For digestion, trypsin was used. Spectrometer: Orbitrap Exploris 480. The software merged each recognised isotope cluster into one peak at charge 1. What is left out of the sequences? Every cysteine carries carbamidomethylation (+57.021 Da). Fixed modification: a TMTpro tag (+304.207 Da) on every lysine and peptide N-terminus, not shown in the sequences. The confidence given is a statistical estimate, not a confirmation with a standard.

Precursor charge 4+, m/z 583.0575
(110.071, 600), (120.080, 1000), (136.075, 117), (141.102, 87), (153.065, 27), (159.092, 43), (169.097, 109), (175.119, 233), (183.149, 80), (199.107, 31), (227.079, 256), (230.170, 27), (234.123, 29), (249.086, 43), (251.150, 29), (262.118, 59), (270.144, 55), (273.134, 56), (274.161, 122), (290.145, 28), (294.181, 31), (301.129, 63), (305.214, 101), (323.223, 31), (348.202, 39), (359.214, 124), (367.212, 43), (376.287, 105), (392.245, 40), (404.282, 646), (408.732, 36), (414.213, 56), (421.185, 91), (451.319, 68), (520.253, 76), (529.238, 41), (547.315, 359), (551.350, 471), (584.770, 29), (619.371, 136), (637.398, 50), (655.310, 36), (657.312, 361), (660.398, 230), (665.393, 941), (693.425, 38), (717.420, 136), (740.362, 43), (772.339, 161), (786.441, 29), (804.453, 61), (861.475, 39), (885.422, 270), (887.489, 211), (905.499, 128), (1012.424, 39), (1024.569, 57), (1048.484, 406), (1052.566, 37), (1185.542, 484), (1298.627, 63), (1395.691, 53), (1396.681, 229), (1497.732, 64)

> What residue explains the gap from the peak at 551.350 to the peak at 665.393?
The step is 114.043; asparagine (N) has residue mass 114.043 and matches it.

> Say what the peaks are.
y1 +R (175.119), y2 +D (290.145), y3 +M (421.185), y4 +V (520.253), y5 +H (657.312), y6 +D (772.339), y7 +L (885.422), y8 +Y (1048.484), y9 +H (1185.542), y10 +L (1298.627), y11 +P (1395.691), b1 +V (404.282), b2 +F (551.350), b3 +N (665.393), a1 (376.287), a3 (637.398), internal PA-CO (141.102), internal PA (169.097), internal TP (199.107), internal FN-CO (234.123), internal LH (251.150), internal FN (262.118), internal PAT (270.144), internal HY-CO (273.134), internal HY (301.129), internal PLH (348.202), internal LHY (414.213), internal HYLD (529.238), Imm-H (110.071), Imm-F (120.080), Imm-Y (136.075), tag ion (305.214)

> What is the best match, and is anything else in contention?
VFNPATPLHYLDHVMDR - almost certain, 99%

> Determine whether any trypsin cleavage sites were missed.
None were missed.